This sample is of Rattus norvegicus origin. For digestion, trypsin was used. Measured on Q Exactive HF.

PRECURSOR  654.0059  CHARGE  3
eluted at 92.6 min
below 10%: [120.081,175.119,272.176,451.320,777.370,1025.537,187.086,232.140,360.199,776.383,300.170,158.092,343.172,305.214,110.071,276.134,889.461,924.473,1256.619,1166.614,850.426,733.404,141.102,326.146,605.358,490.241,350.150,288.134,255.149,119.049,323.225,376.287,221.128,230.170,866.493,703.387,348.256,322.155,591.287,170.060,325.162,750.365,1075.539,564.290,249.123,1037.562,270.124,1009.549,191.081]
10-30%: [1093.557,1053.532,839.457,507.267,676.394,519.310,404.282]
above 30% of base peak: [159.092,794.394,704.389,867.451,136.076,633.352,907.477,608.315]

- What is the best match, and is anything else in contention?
  (+304.21)-VDNAYWLWTFQGR
Probability: 99%

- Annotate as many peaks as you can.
  120.081 F immonium
136.076 Y immonium
158.092 y1-NH3
159.092 W immonium
175.119 y1
221.128 int. TF-CO
232.140 y2
249.123 int. TF
270.124 int. WT-H2O
272.176 int. WL-CO
276.134 int. FQ
288.134 int. WT
300.170 int. WL
305.214 tag ion
322.155 int. YW-CO
343.172 y3-NH3
350.150 int. YW
360.199 y3
376.287 a1
404.282 b1
490.241 y4-NH3
507.267 y4
519.310 b2
591.287 y5-NH3
605.358 a3
608.315 y5
633.352 b3
676.394 a4
704.389 b4
776.383 y6-H2O
777.370 y6-NH3
794.394 y6
839.457 a5
850.426 b5-NH3
867.451 b5
889.461 y7-H2O
907.477 y7
1025.537 a6
1053.532 b6
1075.539 y8-H2O
1093.557 y8
1166.614 b7
1256.619 y9

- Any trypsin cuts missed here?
  There are none.

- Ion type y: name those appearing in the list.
  y1, y2, y3, y4, y5, y6, y7, y8 and y9.

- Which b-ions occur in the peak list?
  b1, b2, b3, b4, b5, b6 and b7.

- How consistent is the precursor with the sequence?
  Taking 654.0061 as the calculated m/z, the error equals -0.3 ppm.